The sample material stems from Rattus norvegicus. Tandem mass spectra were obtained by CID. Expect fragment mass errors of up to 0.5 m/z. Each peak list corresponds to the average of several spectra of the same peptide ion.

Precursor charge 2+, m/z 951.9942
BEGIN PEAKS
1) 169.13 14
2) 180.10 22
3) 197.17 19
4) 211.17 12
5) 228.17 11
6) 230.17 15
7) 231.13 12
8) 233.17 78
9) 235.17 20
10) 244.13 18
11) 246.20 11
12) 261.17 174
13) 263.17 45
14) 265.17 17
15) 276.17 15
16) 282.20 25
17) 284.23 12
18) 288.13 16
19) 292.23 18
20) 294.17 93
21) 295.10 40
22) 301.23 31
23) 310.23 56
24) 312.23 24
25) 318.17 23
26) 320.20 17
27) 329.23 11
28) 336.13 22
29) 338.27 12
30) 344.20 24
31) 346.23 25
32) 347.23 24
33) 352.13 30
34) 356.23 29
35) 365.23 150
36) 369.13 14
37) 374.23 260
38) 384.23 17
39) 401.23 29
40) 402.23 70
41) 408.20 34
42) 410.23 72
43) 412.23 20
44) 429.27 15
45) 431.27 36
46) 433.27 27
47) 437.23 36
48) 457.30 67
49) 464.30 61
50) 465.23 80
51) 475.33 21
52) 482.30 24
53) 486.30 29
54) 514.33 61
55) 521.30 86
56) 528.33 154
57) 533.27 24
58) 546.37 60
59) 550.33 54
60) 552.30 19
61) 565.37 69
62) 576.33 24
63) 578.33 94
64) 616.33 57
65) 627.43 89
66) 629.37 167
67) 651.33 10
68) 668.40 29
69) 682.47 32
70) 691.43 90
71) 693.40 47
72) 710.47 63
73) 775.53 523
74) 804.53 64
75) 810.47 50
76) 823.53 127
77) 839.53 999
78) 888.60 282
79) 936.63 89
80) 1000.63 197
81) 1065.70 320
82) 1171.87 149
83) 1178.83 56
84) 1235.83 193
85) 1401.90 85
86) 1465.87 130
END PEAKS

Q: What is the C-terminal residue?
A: Lysine [K].

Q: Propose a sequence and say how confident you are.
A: M[Oxidation]LLM[Oxidation]M[Oxidation]GLLLPLTYAM[Oxidation]K 0.99

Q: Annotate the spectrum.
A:
- 233.17: a2
- 261.17: b2
- 276.17: y2-H2O
- 294.17: y2
- 346.23: a3
- 356.23: b3-H2O
- 365.23: y3
- 374.23: b3
- 521.30: b4
- 528.33: y4
- 629.37: y5
- 668.40: b5
- 810.47: a7
- 839.53: y7
- 1065.70: y9
- 1178.83: y10
- 1235.83: y11

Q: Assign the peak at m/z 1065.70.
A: m/z 1065.70 is identified as y9, representing the last 9 residues (LLPLTYAMK), charge 1+.

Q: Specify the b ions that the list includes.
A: b2, b3, b4 and b5.

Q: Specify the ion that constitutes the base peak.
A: That's y7 at m/z 839.53, in other words the last 7 residues (PLTYAMK), charge 1+.